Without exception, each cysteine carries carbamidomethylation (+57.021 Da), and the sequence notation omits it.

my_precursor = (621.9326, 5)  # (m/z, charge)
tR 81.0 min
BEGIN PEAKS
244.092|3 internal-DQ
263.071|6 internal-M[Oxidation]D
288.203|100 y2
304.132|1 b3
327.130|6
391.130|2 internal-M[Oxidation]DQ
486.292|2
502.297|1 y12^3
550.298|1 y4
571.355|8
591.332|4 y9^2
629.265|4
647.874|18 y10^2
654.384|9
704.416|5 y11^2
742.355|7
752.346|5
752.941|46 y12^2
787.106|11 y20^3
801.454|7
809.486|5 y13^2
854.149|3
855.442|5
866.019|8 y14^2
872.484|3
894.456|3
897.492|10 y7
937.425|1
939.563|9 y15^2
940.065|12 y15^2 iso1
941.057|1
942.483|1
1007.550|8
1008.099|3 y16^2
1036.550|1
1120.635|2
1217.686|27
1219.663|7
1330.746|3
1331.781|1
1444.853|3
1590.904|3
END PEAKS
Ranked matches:
1. GVM[Oxidation]DQTVGEGTHFLIPILQRPHIFDIR (prob. 99%)
Mods: oxidation on M3; Theoretical neutral mass: 3104.6230 Da; Share of listed intensity explained: 67%; Backbone bonds with an ion: 13 of 26; Observed mass: 3104.627 Da; Order not fixed by the main ion series: G1-M3, D4-V7, G8-T11, Q19-R20, P21-I23, F24-D25, I26-R27

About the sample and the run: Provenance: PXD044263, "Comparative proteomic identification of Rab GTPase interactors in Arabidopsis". The sample was prepared from Arabidopsis thaliana. Conditions of this sample: strain: Col-0; material: roots; treatment: naphthyl acetic acid; dose: 5 µM; time: 3 days after treatment (17 days growth); medium: 0.3x Murashige and Skoog, 1% sucrose, liquid; extract: anti-GFP co-immunoprecipitation of crosslinked microsomes. Enzyme used for proteolysis: trypsin. Which instrument? Q Exactive.